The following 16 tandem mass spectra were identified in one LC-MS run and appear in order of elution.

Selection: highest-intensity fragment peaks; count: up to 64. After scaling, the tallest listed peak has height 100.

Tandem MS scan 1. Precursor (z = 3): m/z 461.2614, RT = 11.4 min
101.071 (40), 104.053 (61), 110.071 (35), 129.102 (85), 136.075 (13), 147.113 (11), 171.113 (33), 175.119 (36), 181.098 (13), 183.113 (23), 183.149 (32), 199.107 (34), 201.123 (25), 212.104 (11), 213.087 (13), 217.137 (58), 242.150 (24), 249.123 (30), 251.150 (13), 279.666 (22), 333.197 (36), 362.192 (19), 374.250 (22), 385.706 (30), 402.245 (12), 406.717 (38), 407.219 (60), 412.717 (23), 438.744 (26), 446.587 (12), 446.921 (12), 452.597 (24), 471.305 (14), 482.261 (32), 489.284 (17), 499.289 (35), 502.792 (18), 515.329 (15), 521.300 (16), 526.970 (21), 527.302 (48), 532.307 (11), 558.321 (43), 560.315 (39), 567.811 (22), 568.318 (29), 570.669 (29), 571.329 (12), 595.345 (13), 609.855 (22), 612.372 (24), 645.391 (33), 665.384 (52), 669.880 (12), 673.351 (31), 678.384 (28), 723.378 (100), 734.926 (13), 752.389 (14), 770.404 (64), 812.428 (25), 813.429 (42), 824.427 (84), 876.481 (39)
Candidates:
1. KLEQLPDGPEKK (0.90)
Chemical formula: C61H104N16O20; Matched intensity: 24%; Protein's organism: Akkermansia muciniphila; Measured neutral mass: 1380.762 Da
Peak labels:
147.113,y1
558.321,y5
279.666,y5(2+)
673.351,y6
770.404,y7
385.706,y7(2+)
499.289,b4
612.372,b5
129.102,y1-H2O
242.150,y4-H2O(2+)
752.389,y7-H2O
482.261,b4-NH3
595.345,b5-NH3
101.071,Imm-Q

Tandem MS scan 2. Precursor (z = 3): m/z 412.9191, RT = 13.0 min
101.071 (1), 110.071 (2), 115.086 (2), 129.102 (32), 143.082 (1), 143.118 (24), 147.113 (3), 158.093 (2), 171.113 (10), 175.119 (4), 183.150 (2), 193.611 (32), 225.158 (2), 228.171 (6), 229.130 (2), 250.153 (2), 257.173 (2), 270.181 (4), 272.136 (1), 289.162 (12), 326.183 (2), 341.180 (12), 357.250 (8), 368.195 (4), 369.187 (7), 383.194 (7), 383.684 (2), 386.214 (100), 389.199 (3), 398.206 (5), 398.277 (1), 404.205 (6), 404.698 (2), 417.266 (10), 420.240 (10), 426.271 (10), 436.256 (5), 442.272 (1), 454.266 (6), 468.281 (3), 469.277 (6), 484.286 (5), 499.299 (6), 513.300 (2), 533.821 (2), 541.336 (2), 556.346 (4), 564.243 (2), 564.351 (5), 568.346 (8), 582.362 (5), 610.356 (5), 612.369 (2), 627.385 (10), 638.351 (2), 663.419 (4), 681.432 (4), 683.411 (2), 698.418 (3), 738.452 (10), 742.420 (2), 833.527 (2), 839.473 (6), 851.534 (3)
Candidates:
1. GLVKPDKLPGGR (0.99)
Chemical formula: C55H97N17O15; Matched intensity: 68%; Protein's organism: Akkermansia muciniphila; Measured neutral mass: 1235.735 Da
Peak labels:
175.119,y1
289.162,y3
386.214,y4
193.611,y4(2+)
499.299,y5
250.153,y5(2+)
742.420,y7
839.473,y8
420.240,y8(2+)
484.286,y9(2+)
533.821,y10(2+)
171.113,b2
270.181,b3
398.277,b4
610.356,b6
738.452,b7
851.534,b8
426.271,b8(2+)
158.093,y1-NH3
272.136,y3-NH3
369.187,y4-NH3
833.527,b8-H2O
417.266,b8-H2O(2+)
143.118,a2
582.362,a6
228.171,int VK
341.180,int KPD
454.266,int PDKL
469.277,int KPDK
Probable second peptide in the scan: LKEAVAAAQPLK/3 at m/z 413.59, with y1 147.113, y3 357.250, b5 541.336, y5 556.346, b6 612.369, y6 627.385, b7 683.411, y7 698.418

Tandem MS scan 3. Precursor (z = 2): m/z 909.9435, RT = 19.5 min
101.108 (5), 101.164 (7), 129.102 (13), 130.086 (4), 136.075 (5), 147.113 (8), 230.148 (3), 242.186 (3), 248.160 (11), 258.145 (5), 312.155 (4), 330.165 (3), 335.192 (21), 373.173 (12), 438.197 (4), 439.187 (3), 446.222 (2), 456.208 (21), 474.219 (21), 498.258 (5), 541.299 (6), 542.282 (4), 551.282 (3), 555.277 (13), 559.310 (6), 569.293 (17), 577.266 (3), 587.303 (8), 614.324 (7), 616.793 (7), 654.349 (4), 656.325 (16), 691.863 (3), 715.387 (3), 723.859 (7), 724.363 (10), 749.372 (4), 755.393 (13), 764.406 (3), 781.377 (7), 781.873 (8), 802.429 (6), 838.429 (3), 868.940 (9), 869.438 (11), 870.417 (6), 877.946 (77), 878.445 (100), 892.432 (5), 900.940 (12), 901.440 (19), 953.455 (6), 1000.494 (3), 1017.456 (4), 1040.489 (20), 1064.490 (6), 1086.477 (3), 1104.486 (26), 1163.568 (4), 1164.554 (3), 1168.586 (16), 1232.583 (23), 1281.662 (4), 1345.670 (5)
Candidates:
1. SGIDTIKSM(+15.99)DVTGYSTK (0.99)
Chemical formula: C76H127N19O30S; Matched intensity: 89%; Protein's organism: Akkermansia muciniphila; Measured neutral mass: 1817.872 Da
Peak labels:
147.113,y1
248.160,y2
335.192,y3
498.258,y4
555.277,y5
656.325,y6
755.393,y7
870.417,y8
1017.456,y9
1104.486,y10
1232.583,y11
616.793,y11(2+)
1345.670,y12
723.859,y13(2+)
781.377,y14(2+)
258.145,b3
373.173,b4
474.219,b5
587.303,b6
802.429,b8
1064.490,b10
1163.568,b11
129.102,y1-H2O
130.086,y1-NH3
953.455,y9-CH4SO
1040.489,y10-CH4SO
1086.477,y10-H2O
1168.586,y11-CH4SO
1281.662,y12-CH4SO
691.863,y13-CH4SO(2+)
749.372,y14-CH4SO(2+)
456.208,b5-H2O
569.293,b6-H2O
1000.494,b10-CH4SO
230.148,a3
446.222,a5
559.310,a6
877.946,p-CH4SO(2+)
900.940,p-H2O(2+)
242.186,int IK
312.155,int IDT-H2O
330.165,int IDT
101.108,Imm-K
136.075,Imm-Y
724.363,y13(2+)+i
781.873,y14(2+)+i
878.445,p-CH4SO(2+)+i
901.440,p-H2O(2+)+i

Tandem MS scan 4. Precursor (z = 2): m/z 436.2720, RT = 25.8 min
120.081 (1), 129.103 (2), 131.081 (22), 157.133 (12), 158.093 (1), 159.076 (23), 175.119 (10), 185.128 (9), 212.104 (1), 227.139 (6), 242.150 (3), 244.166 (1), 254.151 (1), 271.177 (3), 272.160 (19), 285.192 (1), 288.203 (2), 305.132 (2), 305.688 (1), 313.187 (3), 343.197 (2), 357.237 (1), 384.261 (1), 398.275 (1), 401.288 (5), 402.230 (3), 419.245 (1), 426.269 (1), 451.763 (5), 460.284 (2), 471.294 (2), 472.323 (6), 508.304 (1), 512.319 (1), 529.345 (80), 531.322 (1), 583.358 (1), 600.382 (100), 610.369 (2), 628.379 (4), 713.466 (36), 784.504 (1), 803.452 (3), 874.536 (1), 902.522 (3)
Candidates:
1. SALAGALLR (0.99)
Chemical formula: C38H70N12O11; Matched intensity: 89%; Protein's organism: Akkermansia muciniphila; Measured neutral mass: 870.529 Da
Peak labels:
175.119,y1
288.203,y2
401.288,y3
472.323,y4
529.345,y5
600.382,y6
713.466,y7
357.237,y7(2+)
784.504,y8
159.076,b2
272.160,b3
343.197,b4
158.093,y1-NH3
271.177,y2-NH3
384.261,y3-NH3
512.319,y5-NH3
583.358,y6-NH3
254.151,b3-H2O
131.081,a2
244.166,a3
157.133,int AL-CO
185.128,int AL
242.150,int LAG
313.187,int ALAG

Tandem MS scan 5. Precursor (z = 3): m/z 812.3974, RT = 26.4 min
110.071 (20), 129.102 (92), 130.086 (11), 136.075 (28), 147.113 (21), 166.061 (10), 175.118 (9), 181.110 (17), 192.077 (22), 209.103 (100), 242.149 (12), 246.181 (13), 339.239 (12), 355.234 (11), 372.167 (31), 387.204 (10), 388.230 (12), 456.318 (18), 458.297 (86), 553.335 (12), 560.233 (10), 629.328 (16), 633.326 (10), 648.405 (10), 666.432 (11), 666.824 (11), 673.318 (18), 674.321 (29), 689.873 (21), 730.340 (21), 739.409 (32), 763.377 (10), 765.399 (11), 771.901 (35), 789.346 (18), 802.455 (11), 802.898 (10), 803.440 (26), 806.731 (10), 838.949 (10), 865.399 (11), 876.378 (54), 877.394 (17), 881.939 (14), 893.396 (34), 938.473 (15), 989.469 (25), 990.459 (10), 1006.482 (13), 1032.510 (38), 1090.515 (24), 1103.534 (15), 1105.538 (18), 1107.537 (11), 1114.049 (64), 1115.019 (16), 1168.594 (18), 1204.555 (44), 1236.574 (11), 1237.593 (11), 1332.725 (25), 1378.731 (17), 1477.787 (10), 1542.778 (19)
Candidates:
1. AHYGMIGYPLKNTLSDNGDVNR (0.99)
Chemical formula: C105H163N31O34S; Matched intensity: 55%; Protein's organism: Akkermansia muciniphila; Measured neutral mass: 2434.170 Da
Peak labels:
175.118,y1
388.230,y3
674.321,y6
789.346,y7
876.378,y8
989.469,y9
1090.515,y10
1204.555,y11
666.824,y12(2+)
1542.778,y14
771.901,y14(2+)
881.939,y16(2+)
1032.510,y19(2+)
1114.049,y20(2+)
209.103,b2
372.167,b3
560.233,b5
673.318,b6
730.340,b7
893.396,b8
990.459,b9
1103.534,b10
938.473,b17(2+)
763.377,y14-NH3(2+)
1105.538,y20-NH3(2+)
181.110,a2
865.399,a8
806.731,p-NH3(3+)
339.239,int PLK
110.071,Imm-H
136.075,Imm-Y

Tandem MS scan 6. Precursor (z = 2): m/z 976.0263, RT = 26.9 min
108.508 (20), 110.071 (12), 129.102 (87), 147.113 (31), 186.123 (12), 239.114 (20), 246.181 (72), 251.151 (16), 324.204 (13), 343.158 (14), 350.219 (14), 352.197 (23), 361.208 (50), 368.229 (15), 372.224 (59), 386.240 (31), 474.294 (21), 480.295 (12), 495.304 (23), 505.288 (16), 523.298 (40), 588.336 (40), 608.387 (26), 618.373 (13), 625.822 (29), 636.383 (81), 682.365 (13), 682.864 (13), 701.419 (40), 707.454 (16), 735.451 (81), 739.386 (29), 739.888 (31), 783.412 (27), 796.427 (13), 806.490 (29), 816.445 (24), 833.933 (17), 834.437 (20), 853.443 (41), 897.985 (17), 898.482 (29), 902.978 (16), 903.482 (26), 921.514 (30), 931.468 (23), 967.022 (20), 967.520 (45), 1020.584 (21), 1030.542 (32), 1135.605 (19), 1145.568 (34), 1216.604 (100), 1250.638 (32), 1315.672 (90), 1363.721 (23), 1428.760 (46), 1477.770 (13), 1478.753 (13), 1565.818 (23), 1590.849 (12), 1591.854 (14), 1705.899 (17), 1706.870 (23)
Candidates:
1. GVKTHLVADVDDINIDVK (0.99)
Chemical formula: C85H143N23O29; Matched intensity: 91%; Protein's organism: Akkermansia muciniphila; Measured neutral mass: 1950.038 Da
Peak labels:
147.113,y1
246.181,y2
361.208,y3
474.294,y4
588.336,y5
701.419,y6
816.445,y7
931.468,y8
1030.542,y9
1145.568,y10
1216.604,y11
1315.672,y12
1428.760,y13
1565.818,y14
783.412,y14(2+)
833.933,y15(2+)
897.985,y16(2+)
386.240,b4
523.298,b5
636.383,b6
735.451,b7
806.490,b8
921.514,b9
1020.584,b10
1135.605,b11
1250.638,b12
625.822,b12(2+)
1363.721,b13
682.365,b13(2+)
1477.770,b14
739.386,b14(2+)
1590.849,b15
853.443,b16(2+)
902.978,b17(2+)
368.229,b4-H2O
505.288,b5-H2O
618.373,b6-H2O
129.102,a2
495.304,a5
608.387,a6
707.454,a7
967.022,p-H2O(2+)
967.520,p-NH3(2+)
239.114,int TH
251.151,int HL
343.158,int DIN
350.219,int HLV
352.197,int THL
480.295,int KTHL
110.071,Imm-H
682.864,b13(2+)+i
739.888,b14(2+)+i
834.437,y15(2+)+i
898.482,y16(2+)+i
903.482,b17(2+)+i
1591.854,b15+i

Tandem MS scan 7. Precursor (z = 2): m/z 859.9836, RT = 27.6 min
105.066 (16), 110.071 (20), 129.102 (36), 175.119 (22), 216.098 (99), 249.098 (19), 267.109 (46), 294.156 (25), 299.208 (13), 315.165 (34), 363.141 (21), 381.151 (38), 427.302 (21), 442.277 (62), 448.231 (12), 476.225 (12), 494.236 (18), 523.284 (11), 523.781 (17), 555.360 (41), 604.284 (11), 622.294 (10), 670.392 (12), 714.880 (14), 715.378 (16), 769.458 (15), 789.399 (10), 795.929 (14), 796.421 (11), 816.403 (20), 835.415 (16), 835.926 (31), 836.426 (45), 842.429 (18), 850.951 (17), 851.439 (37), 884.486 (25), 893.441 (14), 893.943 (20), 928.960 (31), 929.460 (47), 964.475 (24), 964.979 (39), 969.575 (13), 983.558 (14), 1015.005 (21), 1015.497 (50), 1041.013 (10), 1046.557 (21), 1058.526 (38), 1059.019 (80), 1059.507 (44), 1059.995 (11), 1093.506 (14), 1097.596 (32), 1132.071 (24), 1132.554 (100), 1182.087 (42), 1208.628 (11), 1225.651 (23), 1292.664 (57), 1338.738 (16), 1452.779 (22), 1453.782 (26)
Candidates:
1. KGIKPTWLYTVEGAR (0.90)
Chemical formula: C80H127N21O21; Matched intensity: 7%; Protein's organism: Akkermansia muciniphila; Measured neutral mass: 1717.953 Da
Peak labels:
175.119,y1
1292.664,y11
795.929,y14(2+)
299.208,b3
427.302,b4

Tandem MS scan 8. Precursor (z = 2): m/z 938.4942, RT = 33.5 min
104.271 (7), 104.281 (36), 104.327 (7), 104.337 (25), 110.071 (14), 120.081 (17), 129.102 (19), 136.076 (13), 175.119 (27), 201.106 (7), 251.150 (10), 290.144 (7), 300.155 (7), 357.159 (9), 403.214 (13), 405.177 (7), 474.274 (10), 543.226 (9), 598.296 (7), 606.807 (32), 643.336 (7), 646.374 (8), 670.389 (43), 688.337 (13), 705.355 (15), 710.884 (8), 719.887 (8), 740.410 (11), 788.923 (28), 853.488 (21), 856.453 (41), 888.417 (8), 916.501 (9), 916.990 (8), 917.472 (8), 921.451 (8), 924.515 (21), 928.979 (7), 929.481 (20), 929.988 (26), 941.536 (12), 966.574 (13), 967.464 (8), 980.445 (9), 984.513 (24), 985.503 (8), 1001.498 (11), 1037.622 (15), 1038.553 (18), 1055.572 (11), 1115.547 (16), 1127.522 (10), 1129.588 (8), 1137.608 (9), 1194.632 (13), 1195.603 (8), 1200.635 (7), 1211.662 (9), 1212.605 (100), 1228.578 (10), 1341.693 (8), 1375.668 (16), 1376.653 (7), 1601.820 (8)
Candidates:
1. LGEFAFGVNPAITRPMR (0.90)
Chemical formula: C85H134N24O22S; Matched intensity: 26%; Protein's organism: Akkermansia muciniphila; Measured neutral mass: 1874.974 Da
Peak labels:
175.119,y1
403.214,y3
941.536,y8
1055.572,y9
1211.662,y11
788.923,y14(2+)
300.155,b3
643.336,y5-NH3
924.515,y8-NH3
1038.553,y9-NH3
1137.608,y10-NH3
1194.632,y11-NH3
1341.693,y12-NH3
929.481,p-H2O(2+)
929.988,p-NH3(2+)
405.177,int GEFA
120.081,Imm-F

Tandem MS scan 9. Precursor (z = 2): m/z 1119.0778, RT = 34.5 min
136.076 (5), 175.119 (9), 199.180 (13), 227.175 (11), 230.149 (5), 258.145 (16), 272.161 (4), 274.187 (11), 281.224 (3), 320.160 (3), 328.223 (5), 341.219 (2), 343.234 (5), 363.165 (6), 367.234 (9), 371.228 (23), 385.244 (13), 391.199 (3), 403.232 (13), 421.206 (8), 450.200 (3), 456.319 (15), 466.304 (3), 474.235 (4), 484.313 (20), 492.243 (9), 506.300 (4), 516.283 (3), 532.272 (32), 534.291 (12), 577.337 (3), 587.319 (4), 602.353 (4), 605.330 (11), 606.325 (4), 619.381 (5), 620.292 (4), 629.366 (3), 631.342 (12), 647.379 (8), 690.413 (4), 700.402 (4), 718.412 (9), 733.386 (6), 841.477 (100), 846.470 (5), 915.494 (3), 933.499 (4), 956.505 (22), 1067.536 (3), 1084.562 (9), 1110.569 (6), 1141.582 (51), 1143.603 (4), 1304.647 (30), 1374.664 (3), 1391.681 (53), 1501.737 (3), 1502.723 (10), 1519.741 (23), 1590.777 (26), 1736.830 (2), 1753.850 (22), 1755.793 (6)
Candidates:
1. LITGVYAQSYGQDPLVEEVR (0.99)
Chemical formula: C100H157N25O33; Matched intensity: 87%; Protein's organism: Akkermansia muciniphila; Measured neutral mass: 2236.141 Da
Peak labels:
175.119,y1
274.187,y2
403.232,y3
532.272,y4
631.342,y5
841.477,y7
956.505,y8
1084.562,y9
1141.582,y10
1304.647,y11
1391.681,y12
1519.741,y13
1590.777,y14
1753.850,y15
227.175,b2
328.223,b3
385.244,b4
484.313,b5
647.379,b6
718.412,b7
846.470,b8
933.499,b9
1067.536,y9-NH3
1374.664,y12-NH3
1501.737,y13-H2O
1502.723,y13-NH3
367.234,b4-H2O
466.304,b5-H2O
629.366,b6-H2O
700.402,b7-H2O
915.494,b9-H2O
199.180,a2
456.319,a5
619.381,a6
690.413,a7
1110.569,p-NH3(2+)
258.145,int TGV
272.161,int ITG
320.160,int GVY
363.165,int YAQ
371.228,int ITGV
391.199,int GVYA
421.206,int TGVY
450.200,int YAQS
136.076,Imm-Y

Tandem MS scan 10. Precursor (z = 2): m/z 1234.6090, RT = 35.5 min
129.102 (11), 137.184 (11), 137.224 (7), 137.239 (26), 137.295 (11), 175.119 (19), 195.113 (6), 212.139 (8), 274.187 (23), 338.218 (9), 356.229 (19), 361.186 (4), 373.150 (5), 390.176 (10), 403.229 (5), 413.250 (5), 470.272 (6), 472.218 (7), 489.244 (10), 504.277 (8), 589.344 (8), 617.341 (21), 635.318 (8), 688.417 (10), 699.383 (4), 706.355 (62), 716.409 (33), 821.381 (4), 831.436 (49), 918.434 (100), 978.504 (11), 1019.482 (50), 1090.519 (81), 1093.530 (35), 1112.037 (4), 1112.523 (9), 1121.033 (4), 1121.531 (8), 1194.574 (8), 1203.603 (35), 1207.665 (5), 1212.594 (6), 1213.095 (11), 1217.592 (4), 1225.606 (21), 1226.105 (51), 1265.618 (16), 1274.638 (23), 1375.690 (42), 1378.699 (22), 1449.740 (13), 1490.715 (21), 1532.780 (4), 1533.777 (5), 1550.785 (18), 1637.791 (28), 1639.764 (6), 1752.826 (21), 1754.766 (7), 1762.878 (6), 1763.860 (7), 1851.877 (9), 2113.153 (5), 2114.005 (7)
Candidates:
1. KVQGGFVDFDTAIATPDAMTEVR (0.99)
Chemical formula: C108H170N28O36S; Matched intensity: 83%; Protein's organism: Akkermansia muciniphila; Measured neutral mass: 2467.203 Da
Peak labels:
175.119,y1
274.187,y2
403.229,y3
504.277,y4
635.318,y5
706.355,y6
821.381,y7
918.434,y8
1019.482,y9
1090.519,y10
1203.603,y11
1274.638,y12
1375.690,y13
1490.715,y14
1637.791,y15
1851.877,y17
1121.033,y21(2+)
356.229,b3
413.250,b4
470.272,b5
617.341,b6
716.409,b7
831.436,b8
978.504,b9
1093.530,b10
1194.574,b11
1265.618,b12
1378.699,b13
1449.740,b14
1550.785,b15
1762.878,b17
1112.523,y21-NH3(2+)
338.218,b3-H2O
699.383,b7-NH3
1532.780,b15-H2O
589.344,a6
688.417,a7
1225.606,p-H2O(2+)
1226.105,p-NH3(2+)
361.186,int GGFV
390.176,int QGGF
1121.531,y21(2+)+i
1533.777,b15-H2O+i

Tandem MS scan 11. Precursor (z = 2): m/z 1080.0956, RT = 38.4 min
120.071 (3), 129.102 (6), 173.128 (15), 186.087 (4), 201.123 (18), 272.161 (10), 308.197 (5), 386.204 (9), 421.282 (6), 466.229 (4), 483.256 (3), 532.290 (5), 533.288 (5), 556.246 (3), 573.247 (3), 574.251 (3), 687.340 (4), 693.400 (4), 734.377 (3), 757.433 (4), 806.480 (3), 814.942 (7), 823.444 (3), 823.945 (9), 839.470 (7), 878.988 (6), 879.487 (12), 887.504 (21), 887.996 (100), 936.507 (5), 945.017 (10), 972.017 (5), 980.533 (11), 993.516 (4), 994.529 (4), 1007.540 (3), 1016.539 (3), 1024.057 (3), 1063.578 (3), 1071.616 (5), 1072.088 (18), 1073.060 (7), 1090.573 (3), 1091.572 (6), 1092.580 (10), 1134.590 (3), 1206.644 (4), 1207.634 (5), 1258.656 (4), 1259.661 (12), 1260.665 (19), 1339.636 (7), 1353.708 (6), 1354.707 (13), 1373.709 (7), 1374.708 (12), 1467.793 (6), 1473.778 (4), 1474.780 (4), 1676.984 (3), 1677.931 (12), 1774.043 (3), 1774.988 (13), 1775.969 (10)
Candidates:
1. TVANPPLIFNVNWFRKDK (0.99)
Chemical formula: C102H155N27O25; Matched intensity: 28%; Protein's organism: Akkermansia muciniphila; Measured neutral mass: 2158.177 Da
Peak labels:
879.487,y6
993.516,y7
1092.580,y8
1206.644,y9
1353.708,y10
887.504,y14(2+)
201.123,b2
272.161,b3
386.204,b4
483.256,b5
693.400,b7
806.480,b8
129.102,y1-H2O
878.988,y14-NH3(2+)
466.229,b5-NH3
936.507,b9-NH3
173.128,a2
308.197,int PPL
421.282,int PPLI

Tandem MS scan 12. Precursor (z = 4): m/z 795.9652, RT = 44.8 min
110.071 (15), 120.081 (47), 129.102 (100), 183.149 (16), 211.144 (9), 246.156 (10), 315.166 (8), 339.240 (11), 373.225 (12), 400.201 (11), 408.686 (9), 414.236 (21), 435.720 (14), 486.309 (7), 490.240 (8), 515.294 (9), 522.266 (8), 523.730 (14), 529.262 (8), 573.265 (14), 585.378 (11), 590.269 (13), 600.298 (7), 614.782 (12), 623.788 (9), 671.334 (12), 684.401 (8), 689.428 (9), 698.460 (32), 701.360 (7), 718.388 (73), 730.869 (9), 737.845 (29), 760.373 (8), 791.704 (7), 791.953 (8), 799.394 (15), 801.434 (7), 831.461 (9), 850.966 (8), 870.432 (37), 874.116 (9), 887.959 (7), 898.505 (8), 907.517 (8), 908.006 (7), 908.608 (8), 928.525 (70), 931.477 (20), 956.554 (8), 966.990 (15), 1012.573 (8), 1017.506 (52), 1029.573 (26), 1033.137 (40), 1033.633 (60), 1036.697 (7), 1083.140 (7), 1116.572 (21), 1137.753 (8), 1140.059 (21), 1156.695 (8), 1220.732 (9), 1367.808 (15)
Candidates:
1. DAKVDAAAGAFVPFKLVLPLKTPIPVNFNK (0.90)
Chemical formula: C152H242N36O38; Matched intensity: 74%; Protein's organism: Akkermansia muciniphila; Measured neutral mass: 3179.832 Da
Peak labels:
522.266,y4
718.388,y6
831.461,y7
928.525,y8
1029.573,y9
515.294,y9(2+)
1367.808,y12
684.401,y12(2+)
1033.137,y18(2+)
315.166,b3
414.236,b4
529.262,b5
600.298,b6
671.334,b7
799.394,b9
400.201,b9(2+)
870.432,b10
435.720,b10(2+)
1017.506,b11
1116.572,b12
801.434,b16(2+)
850.966,b17(2+)
907.517,b18(2+)
1012.573,b20(2+)
129.102,y1-H2O
701.360,y6-NH3
898.505,b18-H2O(2+)
791.704,p-NH3(4+)
183.149,int LP-CO
211.144,int LP
339.240,int PLK
373.225,int PFK
486.309,int PFKL
585.378,int PFKLV
698.460,int PFKLVL
120.081,Imm-F
791.953,p-NH3(4+)+i
1033.633,y18(2+)+i

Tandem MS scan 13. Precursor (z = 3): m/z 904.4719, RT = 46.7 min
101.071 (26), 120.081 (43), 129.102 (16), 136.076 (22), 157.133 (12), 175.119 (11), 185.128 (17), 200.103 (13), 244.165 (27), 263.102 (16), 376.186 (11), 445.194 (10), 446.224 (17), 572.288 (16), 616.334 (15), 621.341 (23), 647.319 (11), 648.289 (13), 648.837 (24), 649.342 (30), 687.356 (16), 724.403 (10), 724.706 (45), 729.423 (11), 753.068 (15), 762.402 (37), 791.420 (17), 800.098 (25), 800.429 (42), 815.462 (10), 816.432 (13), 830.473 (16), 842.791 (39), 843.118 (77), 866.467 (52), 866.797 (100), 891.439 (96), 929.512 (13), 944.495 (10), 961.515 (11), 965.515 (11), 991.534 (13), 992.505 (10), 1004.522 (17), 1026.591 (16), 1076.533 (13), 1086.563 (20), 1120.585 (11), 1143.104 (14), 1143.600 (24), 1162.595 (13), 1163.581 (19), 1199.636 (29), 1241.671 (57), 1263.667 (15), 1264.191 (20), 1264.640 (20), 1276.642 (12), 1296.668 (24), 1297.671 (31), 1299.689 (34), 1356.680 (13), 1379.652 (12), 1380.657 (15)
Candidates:
1. ATAPLAQAPDALLVDTSDMTIDQVVR (0.90)
Chemical formula: C116H195N31O41S; Matched intensity: 13%; Protein's organism: Akkermansia muciniphila; Measured neutral mass: 2710.394 Da
Peak labels:
175.119,y1
616.334,y5
729.423,y6
830.473,y7
961.515,y8
1076.533,y9
1163.581,y10
1264.640,y11
1379.652,y12
724.403,b8
1120.585,b12
944.495,y8-NH3
101.071,Imm-Q
1380.657,y12+i

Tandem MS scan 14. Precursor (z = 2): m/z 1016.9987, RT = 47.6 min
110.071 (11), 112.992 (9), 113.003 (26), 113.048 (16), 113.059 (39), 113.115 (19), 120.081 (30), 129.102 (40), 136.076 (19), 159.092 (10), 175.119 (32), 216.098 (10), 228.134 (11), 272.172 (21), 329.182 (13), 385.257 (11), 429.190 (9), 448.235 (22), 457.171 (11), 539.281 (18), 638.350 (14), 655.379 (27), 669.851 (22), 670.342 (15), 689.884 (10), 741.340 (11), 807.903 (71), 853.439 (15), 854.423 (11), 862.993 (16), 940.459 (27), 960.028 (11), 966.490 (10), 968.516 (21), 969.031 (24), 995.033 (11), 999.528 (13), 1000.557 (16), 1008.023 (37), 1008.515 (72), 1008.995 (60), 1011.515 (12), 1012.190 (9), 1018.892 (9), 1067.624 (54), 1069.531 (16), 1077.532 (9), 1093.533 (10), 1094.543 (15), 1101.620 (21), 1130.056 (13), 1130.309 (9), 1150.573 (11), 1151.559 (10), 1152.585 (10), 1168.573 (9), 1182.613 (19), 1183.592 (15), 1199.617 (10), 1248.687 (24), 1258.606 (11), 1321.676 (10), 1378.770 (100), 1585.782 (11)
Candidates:
1. FGVDFERIESLYEMAAR (0.90)
Chemical formula: C91H137N23O28S; Matched intensity: 19%; Protein's organism: Akkermansia muciniphila; Measured neutral mass: 2031.983 Da
Peak labels:
175.119,y1
448.235,y4
940.459,y8
669.851,y11(2+)
807.903,y13(2+)
1093.533,b9
1321.676,y11-NH3
120.081,Imm-F
136.076,Imm-Y

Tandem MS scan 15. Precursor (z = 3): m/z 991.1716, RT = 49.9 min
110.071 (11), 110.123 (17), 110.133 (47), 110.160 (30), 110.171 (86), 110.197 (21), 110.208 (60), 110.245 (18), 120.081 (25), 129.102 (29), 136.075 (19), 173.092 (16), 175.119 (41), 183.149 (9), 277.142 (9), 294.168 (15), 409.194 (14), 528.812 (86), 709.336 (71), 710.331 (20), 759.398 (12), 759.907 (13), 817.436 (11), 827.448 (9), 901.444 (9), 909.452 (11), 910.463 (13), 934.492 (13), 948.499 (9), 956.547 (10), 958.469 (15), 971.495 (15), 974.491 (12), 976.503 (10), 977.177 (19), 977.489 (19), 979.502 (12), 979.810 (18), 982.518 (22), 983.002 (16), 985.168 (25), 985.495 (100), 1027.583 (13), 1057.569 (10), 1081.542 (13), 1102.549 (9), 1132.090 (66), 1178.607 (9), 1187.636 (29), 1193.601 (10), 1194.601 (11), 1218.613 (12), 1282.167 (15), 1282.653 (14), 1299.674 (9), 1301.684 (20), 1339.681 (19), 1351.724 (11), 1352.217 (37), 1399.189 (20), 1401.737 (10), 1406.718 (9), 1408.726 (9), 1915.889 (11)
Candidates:
1. HRDKGDLGAMPFEQFADLVAREIAER (0.90)
Chemical formula: C129H203N39O40S; Matched intensity: 41%; Protein's organism: Akkermansia muciniphila; Measured neutral mass: 2970.493 Da
Peak labels:
175.119,y1
528.812,y9(2+)
759.398,y13(2+)
1132.090,y20(2+)
1282.167,y23(2+)
1339.681,y24(2+)
294.168,b2
409.194,b3
709.336,b6
1081.542,b10
1915.889,b17
1399.189,b25(2+)
827.448,y7-NH3
1408.726,y25-H2O(2+)
277.142,b2-NH3
985.168,p-H2O(3+)
985.495,p-NH3(3+)
110.071,Imm-H
120.081,Imm-F

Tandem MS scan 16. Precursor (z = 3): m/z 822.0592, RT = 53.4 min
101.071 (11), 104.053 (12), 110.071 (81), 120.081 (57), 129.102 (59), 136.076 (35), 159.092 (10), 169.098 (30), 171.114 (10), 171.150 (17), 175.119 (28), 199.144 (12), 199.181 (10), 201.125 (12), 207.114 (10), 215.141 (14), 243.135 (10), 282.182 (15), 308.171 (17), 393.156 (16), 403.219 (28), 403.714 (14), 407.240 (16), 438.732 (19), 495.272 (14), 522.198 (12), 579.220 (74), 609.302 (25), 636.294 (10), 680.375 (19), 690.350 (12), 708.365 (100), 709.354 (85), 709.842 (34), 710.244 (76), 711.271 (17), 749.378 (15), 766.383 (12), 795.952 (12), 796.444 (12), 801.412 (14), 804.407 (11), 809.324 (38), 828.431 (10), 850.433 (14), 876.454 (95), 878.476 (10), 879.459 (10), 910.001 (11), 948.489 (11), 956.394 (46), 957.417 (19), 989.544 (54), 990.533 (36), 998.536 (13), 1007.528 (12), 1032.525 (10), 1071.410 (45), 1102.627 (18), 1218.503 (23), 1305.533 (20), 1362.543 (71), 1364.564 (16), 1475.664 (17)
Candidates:
1. GHLVSDVPAILGSFDFVMGECDR (0.99)
Chemical formula: C108H166N28O34S2; Matched intensity: 59%; Protein's organism: Akkermansia muciniphila; Measured neutral mass: 2463.156 Da
Peak labels:
175.119,y1
393.156,y3
522.198,y4
579.220,y5
809.324,y7
956.394,y8
1071.410,y9
1218.503,y10
1305.533,y11
1362.543,y12
308.171,b3
407.240,b4
609.302,b6
708.365,b7
403.219,b8(2+)
876.454,b9
438.732,b9(2+)
989.544,b10
495.272,b10(2+)
1102.627,b11
828.431,b16(2+)
690.350,b7-H2O
680.375,a7
169.098,int PA
171.114,int LG
282.182,int PAI
104.053,Imm-M
110.071,Imm-H
120.081,Imm-F

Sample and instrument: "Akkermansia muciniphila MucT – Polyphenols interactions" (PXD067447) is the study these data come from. Organism(s): Akkermansia muciniphila ATCC BAA-835. Recorded for this sample: strain: MucT (ATCC BAA-835); material: cells; medium: basal medium; treatment: vehicle control; time: 21 h. Proteins were digested with trypsin. Note that the data were acquired on Orbitrap Exploris 480 with HCD fragmentation.